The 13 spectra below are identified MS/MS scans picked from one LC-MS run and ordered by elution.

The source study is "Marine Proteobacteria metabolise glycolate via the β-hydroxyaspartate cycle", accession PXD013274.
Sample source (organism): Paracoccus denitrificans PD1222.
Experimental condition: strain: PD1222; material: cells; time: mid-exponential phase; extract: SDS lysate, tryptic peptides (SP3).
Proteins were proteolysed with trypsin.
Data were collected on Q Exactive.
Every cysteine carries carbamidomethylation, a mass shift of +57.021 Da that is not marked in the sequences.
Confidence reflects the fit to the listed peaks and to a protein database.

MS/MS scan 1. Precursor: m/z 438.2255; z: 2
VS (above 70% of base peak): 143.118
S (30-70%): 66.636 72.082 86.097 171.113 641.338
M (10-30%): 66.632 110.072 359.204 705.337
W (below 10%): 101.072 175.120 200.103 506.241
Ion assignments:
72.082	imm(V)
101.072	imm(Q)
143.118	a2
171.113	b2
175.120	y1
200.103	internal AQ
359.204	y3
506.241	y4
641.338	y6-CH4SO
705.337	y6
Peptide call: AVAQM[Oxidation]PSR
Assignment confidence: high
Mass error: +3.8 ppm | Intensity explained: 73% | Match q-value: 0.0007

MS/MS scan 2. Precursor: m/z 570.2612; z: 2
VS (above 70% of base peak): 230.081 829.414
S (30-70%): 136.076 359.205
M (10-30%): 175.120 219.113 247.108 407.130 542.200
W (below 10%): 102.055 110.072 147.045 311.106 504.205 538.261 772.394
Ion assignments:
102.055	imm(E)
136.076	imm(Y)
175.120	y1
247.108	b2-CH4SO
311.106	b2
359.205	y3
538.261	parent-CH4SO 2+
772.394	y7
829.414	y8
Peptide call: YM[Oxidation]GGEVQPSR
Assignment confidence: fairly high
Mass error: +0.1 ppm | Intensity explained: 59% | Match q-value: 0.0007

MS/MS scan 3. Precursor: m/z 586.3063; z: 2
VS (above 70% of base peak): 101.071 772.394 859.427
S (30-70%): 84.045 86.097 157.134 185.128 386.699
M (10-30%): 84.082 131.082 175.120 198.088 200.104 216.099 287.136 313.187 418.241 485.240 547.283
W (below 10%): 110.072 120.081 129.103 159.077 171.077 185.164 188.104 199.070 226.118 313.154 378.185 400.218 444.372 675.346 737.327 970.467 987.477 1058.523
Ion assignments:
84.045	imm(E-H2O)
86.097	imm(L/I)
101.071	imm(Q)
157.134	a2
175.120	y1
185.128	b2
188.104	internal QS-CO
198.088	internal QS-H2O
200.104	internal AQ
216.099	internal QS
226.118	internal PQ
287.136	internal AQS
313.187	b3
378.185	y7-NH3 2+
386.699	y7 2+
400.218	b4
418.241	y4
485.240	y9-H2O 2+
547.283	y5
675.346	y6
772.394	y7
859.427	y8
970.467	y9-NH3
987.477	y9
1058.523	y10
Peptide call: LAQSPQESGVR
Assignment confidence: high
Mass error: -1.1 ppm | Intensity explained: 89% | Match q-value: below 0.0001

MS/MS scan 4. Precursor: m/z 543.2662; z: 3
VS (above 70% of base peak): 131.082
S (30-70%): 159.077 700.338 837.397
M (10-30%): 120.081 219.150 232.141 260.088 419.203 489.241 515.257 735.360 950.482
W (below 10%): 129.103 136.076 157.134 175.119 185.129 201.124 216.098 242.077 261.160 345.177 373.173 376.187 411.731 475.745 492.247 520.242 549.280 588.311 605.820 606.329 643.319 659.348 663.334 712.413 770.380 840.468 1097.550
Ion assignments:
120.081	imm(F)
131.082	a2
159.077	b2
175.119	y1
216.098	b3
232.141	y2
242.077	internal GSD-H2O
260.088	internal GSD
261.160	internal IF
373.173	internal GSDI
376.187	internal DIF
419.203	y8 2+
475.745	y9 2+
515.257	y5
549.280	y10 2+
605.820	y11 2+
643.319	y6
663.334	y12 2+
700.338	y7
735.360	y14 2+
837.397	y8
950.482	y9
1097.550	y10
Peptide call: SAGSDIFIHGQGPEGR
Assignment confidence: high
Mass error: +1.1 ppm | Intensity explained: 79% | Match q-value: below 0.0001

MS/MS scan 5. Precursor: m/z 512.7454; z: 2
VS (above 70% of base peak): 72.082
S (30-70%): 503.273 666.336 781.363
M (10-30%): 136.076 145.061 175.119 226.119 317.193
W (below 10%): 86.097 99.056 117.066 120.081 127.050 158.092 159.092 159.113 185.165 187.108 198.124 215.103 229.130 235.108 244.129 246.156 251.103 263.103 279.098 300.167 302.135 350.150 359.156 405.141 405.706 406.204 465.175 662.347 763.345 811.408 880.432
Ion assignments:
72.082	imm(V)
117.066	a2
127.050	b2-H2O
136.076	imm(Y)
145.061	b2
158.092	y1-NH3
159.092	imm(W)
159.113	internal SV-CO
175.119	y1
187.108	internal SV
215.103	internal VD
226.119	b3-H2O
229.130	y2-NH3
244.129	b3
246.156	y2
251.103	internal DY-CO
279.098	internal DY
300.167	y3-NH3
302.135	internal SVD
317.193	y3
350.150	internal YW
359.156	b4
465.175	internal DYW
503.273	y4
666.336	y5
763.345	y6-H2O
781.363	y6
880.432	y7
Peptide call: GSVDYWAAR
Assignment confidence: high
Mass error: -1.1 ppm | Intensity explained: 89% | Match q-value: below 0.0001

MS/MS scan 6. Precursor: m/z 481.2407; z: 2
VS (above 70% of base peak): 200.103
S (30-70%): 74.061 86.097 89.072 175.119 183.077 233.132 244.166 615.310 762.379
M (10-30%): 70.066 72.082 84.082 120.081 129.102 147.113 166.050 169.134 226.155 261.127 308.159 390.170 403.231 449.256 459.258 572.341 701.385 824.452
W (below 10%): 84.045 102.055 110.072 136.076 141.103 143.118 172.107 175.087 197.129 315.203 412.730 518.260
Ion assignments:
70.066	imm(P)
84.045	imm(Q-NH3)
86.097	imm(L/I)
120.081	imm(F)
172.107	a2
175.119	y1
183.077	b2-NH3
200.103	b2
308.159	y5 2+
403.231	y3
518.260	y4
615.310	y5
762.379	y6
Peptide call: AQFPDIDR
Assignment confidence: high
Mass error: +0.4 ppm | Intensity explained: 49% | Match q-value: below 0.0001
Probable co-eluting peptide: M[Oxidation]LELGSAPK, 2+, precursor 481.26. Ions: y1 147.113, y2 244.166, b2 261.127, y3 315.203, b3 390.170, y5 459.258, y6 572.341, y7 701.385

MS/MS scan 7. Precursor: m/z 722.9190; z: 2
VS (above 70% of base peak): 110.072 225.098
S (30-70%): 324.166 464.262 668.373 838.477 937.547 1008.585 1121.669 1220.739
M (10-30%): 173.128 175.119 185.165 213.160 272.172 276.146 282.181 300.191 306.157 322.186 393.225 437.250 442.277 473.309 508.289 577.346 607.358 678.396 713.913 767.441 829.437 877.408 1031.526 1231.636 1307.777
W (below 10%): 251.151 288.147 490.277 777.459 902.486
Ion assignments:
110.072	imm(H)
175.119	y1
185.165	internal VL-CO
213.160	internal VL
225.098	b2
272.172	y2
282.181	internal SVL-H2O
300.191	internal SVL
306.157	b3-H2O
324.166	b3
437.250	b4
442.277	y4
490.277	b5-H2O
508.289	b5
607.358	b6
668.373	y6
678.396	b7
713.913	parent-H2O 2+
767.441	y7
777.459	b8
838.477	y8
937.547	y9
1008.585	y10
1121.669	y11
1220.739	y12
1307.777	y13
Peptide call: HSVLAVAVPEAVPR
Assignment confidence: high
Mass error: +2.5 ppm | Intensity explained: 77% | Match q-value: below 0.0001

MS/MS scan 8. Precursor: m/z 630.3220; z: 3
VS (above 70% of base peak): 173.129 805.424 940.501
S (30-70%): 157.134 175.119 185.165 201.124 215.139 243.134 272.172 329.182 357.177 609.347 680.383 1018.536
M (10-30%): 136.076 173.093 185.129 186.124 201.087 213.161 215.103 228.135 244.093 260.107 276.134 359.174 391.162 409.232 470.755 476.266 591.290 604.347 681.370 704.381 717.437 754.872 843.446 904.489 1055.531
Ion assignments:
136.076	imm(Y)
173.129	a2
175.119	y1
201.124	b2
228.135	internal VQ
244.093	internal QD
260.107	internal QM
272.172	y2
276.134	internal FQ
329.182	b3
359.174	internal VQM
391.162	internal FQD
409.232	y3
470.755	y8 2+
609.347	y5
680.383	y6
843.446	y7
940.501	y8
1055.531	y9
Peptide call: TVQMVFQDPYASLHPR
Assignment confidence: fairly high
Mass error: +7.4 ppm | Intensity explained: 52% | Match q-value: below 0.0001

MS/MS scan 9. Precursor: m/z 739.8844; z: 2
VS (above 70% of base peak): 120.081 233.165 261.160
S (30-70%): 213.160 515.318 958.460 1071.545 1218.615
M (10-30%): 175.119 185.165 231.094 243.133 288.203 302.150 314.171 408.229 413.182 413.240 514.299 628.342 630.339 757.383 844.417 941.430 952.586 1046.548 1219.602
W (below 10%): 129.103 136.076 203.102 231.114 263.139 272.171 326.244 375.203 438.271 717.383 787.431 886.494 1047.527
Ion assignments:
120.081	imm(F)
175.119	y1
233.165	a2
243.133	internal EI
261.160	b2
288.203	y2
375.203	internal FLN
408.229	b3
514.299	y4
628.342	y5
757.383	y6
844.417	y7
941.430	y8-NH3
958.460	y8
1071.545	y9
1218.615	y10
Peptide call: FLFLNSENPEIR
Assignment confidence: high
Mass error: -1.5 ppm | Intensity explained: 66% | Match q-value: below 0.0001

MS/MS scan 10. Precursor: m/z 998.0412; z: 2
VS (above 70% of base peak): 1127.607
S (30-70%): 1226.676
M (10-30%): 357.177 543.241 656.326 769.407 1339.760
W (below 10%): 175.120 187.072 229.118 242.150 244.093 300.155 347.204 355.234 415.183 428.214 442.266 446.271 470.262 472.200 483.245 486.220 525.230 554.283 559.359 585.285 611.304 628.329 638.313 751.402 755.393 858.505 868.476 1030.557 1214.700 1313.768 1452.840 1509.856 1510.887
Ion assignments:
175.120	y1
187.072	b2
229.118	internal DL
242.150	internal AGL
244.093	internal DAG
300.155	b3
347.204	y3
355.234	internal AGLI
357.177	internal LDAG
415.183	b4
446.271	y4
486.220	b5
525.230	b6-H2O
543.241	b6
559.359	y5
628.329	a7
638.313	b7-H2O
656.326	b7
751.402	b8-H2O
769.407	b8
858.505	y8
868.476	b9
1030.557	y10
1127.607	y11
1226.676	y12
1339.760	y13
1452.840	y14
1509.856	y15
Peptide call: ADLDAGLIVPGDVAEIVATR
Assignment confidence: high
Mass error: -0.3 ppm | Intensity explained: 86% | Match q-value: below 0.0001

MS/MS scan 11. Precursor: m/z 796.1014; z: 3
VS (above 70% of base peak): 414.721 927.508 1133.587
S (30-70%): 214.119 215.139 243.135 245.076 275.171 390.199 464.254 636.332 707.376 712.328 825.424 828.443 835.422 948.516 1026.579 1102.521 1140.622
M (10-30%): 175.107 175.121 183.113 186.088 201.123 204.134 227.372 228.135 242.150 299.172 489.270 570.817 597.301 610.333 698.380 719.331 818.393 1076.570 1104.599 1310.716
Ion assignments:
186.088	internal GQ
204.134	y2
214.119	internal VN
215.139	internal LE-CO
228.135	internal NL
242.150	internal QL
243.135	internal LE
275.171	y3
299.172	internal LGQ
390.199	y4
414.721	b7 2+
464.254	b8 2+
489.270	y5
570.817	b10 2+
610.333	b5
636.332	y6
707.376	y7
818.393	y8-NH3
828.443	b7
835.422	y8
927.508	b8
948.516	y9
1026.579	b9
1076.570	y10
1133.587	y11
1140.622	b10
1310.716	b12
Peptide call: PNRLEFAVVNLGQLQAFVDAGK
Assignment confidence: fairly high
Mass error: +0.8 ppm | Intensity explained: 77%

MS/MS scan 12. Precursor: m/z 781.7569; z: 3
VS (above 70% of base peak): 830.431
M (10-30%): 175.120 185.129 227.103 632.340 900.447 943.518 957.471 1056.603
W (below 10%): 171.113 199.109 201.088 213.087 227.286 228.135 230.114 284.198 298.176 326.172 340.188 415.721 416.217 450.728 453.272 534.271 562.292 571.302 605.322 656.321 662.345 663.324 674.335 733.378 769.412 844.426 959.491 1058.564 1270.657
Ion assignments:
171.113	internal AV
175.120	y1
185.129	b2
213.087	internal PD
228.135	internal VQ
230.114	internal TQ
284.198	b3
326.172	internal PDI
415.721	y7 2+
605.322	y4
632.340	b6
656.321	internal PAGPFW
662.345	y5
733.378	y6
830.431	y7
844.426	b8
943.518	y8
1056.603	y9
1058.564	b10
Peptide call: LAVQGYPDITTQILPAGPFWR
Assignment confidence: high
Mass error: +2.8 ppm | Intensity explained: 68% | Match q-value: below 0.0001

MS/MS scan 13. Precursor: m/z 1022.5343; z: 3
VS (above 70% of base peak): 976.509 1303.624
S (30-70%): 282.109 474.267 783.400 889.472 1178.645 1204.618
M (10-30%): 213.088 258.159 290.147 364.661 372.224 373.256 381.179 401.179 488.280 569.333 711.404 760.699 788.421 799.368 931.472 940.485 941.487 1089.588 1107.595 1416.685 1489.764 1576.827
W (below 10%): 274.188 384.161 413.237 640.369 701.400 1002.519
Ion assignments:
213.088	internal PD
274.188	y2
373.256	y3
401.179	internal WVD
413.237	internal VDVV
488.280	y4
569.333	y5-H2O
788.421	y7
889.472	y8
976.509	y9
1089.588	y10
1107.595	b12
1178.645	b13
1204.618	y11
1489.764	y13
1576.827	b17
Peptide call: VGLGPDGLVEGLAPDSVWVDLSTNSVDVVR
Assignment confidence: fairly high
Mass error: +3.1 ppm | Intensity explained: 52% | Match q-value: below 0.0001
Probable co-eluting peptide: GVLEAVAAVNGEIAENLIGEDATEQVAIDR, 3+, precursor 1022.86. Ions: y2 290.147, y4 474.267, b7 640.369, b8 711.404, y9 1002.519